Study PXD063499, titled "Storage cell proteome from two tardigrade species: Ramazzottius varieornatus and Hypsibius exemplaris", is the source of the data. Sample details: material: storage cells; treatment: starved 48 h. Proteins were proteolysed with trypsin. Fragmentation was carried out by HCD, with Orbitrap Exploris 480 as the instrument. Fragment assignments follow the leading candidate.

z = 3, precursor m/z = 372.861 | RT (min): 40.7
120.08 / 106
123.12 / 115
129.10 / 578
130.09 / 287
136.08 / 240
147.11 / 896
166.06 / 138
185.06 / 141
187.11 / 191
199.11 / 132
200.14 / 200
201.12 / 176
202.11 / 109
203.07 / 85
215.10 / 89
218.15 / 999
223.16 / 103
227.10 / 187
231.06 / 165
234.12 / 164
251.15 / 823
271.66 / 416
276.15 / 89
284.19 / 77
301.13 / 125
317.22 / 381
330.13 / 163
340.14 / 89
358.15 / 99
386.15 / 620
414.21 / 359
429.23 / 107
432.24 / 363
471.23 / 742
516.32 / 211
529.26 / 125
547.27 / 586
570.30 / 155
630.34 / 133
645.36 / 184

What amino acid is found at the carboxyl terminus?
Lysine, symbol K.

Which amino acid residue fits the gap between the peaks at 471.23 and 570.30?
Gap 99.07: valine (V), residue mass 99.07.

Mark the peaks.
- 147.11: y1 +K
- 218.15: y2 +A
- 317.22: y3 +V
- 432.24: y4 +D
- 547.27: y5 +D
- 251.15: b2 +IH
- 414.21: b3 +Y
- 471.23: b4 +G
- 570.30: b5 +V
- 129.10: y1-H2O
- 130.09: y1-NH3
- 200.14: y2-H2O
- 201.12: y2-NH3
- 529.26: y5-H2O
- 223.16: a2
- 187.11: internal VD-CO
- 203.07: internal DD-CO
- 215.10: internal VD
- 231.06: internal DD
- 301.13: internal HY
- 330.13: internal VDD
- 358.15: internal HYG
- 136.08: imm Y

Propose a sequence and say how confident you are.
#1 IHYGVDDVAK	firm

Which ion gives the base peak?
For m/z 218.15, the assignment is y2: the last 2 residues (AK), charge 1+.

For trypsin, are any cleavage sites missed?
None were missed.

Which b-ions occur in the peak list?
b2, b3, b4 and b5.